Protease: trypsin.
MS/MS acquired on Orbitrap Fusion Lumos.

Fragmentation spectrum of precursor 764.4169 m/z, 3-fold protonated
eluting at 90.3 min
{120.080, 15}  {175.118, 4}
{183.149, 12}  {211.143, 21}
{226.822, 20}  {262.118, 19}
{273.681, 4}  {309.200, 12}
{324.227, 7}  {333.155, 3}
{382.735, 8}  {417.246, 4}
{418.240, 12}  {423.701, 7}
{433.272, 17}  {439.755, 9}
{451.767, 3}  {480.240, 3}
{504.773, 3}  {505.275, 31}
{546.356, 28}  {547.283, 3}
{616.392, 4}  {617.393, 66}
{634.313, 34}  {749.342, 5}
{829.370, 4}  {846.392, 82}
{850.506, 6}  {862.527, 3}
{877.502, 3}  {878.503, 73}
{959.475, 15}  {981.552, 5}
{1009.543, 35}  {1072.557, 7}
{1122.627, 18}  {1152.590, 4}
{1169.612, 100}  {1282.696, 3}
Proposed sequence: [TMTpro]-QLAFNMLPLLPDSEGSVR (confident)
Modified residues: a TMTpro tag on the N-terminus | Chemical formula: C96[13C]7H168N24[15N]2O30S | Error: -1.2 ppm | Share of listed intensity explained: 85% | Backbone bonds with an ion: 14 of 17 | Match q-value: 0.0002 | Measured neutral mass: 2290.229 Da
Peak annotations:
120.080	immonium F
175.118	y1
183.149	internal-LP-CO
211.143	internal-LP
262.118	internal-FN
324.227	internal-LPL
333.155	internal-AFN
418.240	y4
423.701	y8²⁺
433.272	b1
480.240	y9²⁺
546.356	b2
547.283	y5
617.393	b3
634.313	y6
749.342	y7
829.370	y8-NH3
846.392	y8
850.506	a5
878.503	b5
959.475	y9
981.552	a6
1009.543	b6
1072.557	y10
1122.627	b7
1152.590	y11-NH3
1169.612	y11
1282.696	y12